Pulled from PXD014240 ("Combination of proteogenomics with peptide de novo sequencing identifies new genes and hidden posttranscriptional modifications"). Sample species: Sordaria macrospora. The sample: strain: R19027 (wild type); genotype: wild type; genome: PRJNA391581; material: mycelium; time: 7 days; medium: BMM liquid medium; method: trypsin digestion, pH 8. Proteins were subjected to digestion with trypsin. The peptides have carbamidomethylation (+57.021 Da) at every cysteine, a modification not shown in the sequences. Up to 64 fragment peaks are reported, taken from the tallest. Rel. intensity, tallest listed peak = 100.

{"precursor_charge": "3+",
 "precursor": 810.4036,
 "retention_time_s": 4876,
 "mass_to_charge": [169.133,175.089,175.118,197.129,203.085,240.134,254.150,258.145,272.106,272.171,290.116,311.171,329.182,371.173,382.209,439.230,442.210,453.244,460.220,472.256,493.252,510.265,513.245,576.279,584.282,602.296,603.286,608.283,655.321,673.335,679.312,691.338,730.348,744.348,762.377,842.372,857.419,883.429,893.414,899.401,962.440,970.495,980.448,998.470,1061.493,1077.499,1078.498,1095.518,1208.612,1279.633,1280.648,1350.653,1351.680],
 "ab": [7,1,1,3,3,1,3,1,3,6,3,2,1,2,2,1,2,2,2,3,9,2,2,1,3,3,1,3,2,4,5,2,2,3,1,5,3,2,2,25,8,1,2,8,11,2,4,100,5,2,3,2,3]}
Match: MASVAAAAGYSVAALPVGYADFNGR (confident)
PTMs: none; Precursor error: +1.8 ppm; Intensity explained: 86%; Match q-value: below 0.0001; Organism: Sordaria macrospora; Measured neutral mass: 2428.189 Da
Identified fragments: 1095.518 [y10+]; 899.401 [y8+]; 1061.493 [b12-H2O+]; 493.252 [y4+]; 962.440 [b11-H2O+]; 998.470 [y9+]; 169.133 [internal PV-CO]; 679.312 [y6+]; 842.372 [y7+]; 1208.612 [y11+]; 1078.498 [y10-NH3+]; 673.335 [b8+]; 1280.648 [y12+ isotope]; 608.283 [y5+]; 197.129 [internal PV]; 272.106 [b3-H2O+]; 602.296 [b7+]; 203.085 [b2+]; 254.150 [internal PVG]; 290.116 [b3+]; 584.282 [b7-H2O+]; 1279.633 [y12+]; 371.173 [b4-H2O+]; 980.448 [b11+]; 513.245 [b6-H2O+]; 460.220 [b5+]; 893.414 [b10+]; 655.321 [b8-H2O+]; 1077.499 [y10-H2O+]; 442.210 [b5-H2O+]; 730.348 [b9+]; 175.089 [a2+]; 258.145 [internal ASV]; 240.134 [internal ASV-H2O]; 175.118 [y1+]; 329.182 [internal ASVA]